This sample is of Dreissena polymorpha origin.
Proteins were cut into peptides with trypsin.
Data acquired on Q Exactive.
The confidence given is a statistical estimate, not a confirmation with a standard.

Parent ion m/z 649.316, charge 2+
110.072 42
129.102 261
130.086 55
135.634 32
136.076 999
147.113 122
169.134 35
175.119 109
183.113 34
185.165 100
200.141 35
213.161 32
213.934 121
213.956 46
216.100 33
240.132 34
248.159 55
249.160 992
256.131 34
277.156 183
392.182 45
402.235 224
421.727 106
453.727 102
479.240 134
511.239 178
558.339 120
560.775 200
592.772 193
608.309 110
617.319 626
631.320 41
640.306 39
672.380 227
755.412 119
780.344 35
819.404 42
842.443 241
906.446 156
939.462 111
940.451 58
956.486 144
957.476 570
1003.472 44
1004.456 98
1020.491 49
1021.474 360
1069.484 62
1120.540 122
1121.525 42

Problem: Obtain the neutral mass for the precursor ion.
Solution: 1296.617 Da, which is the difference m/z − 1.00728 multiplied by 2.

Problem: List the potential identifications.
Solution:
  LYN[Deamidated]SM[Oxidation]NRPGTK (near certain, 99%)

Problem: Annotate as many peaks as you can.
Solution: y1-H2O at 129.102, y1-NH3 at 130.086, imm(Y) at 136.076, y1 at 147.113, y2 at 248.159, a2 at 249.160, int. PGT at 256.131, b2 at 277.156, b3 at 392.182, y4 at 402.235, y8-CH4SO 2+ at 421.727, y8 2+ at 453.727, y9-CH4SO 2+ at 479.240, y9 2+ at 511.239, y5 at 558.339, y10-CH4SO 2+ at 560.775, y10 2+ at 592.772, p-CH4SO 2+ at 617.319, p-H2O 2+ at 640.306, y6 at 672.380, y7-CH4SO at 755.412, y8-CH4SO at 842.443, y8 at 906.446, y9-CH4SO at 957.476, y9-H2O at 1003.472, y9-NH3 at 1004.456, y9 at 1021.474, y10-CH4SO at 1120.540

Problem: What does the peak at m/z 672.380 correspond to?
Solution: m/z: 672.380 | Ion: y6 | Description: the last 6 residues (NRPGTK), charge 1+

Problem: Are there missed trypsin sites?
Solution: Missed sites: 0.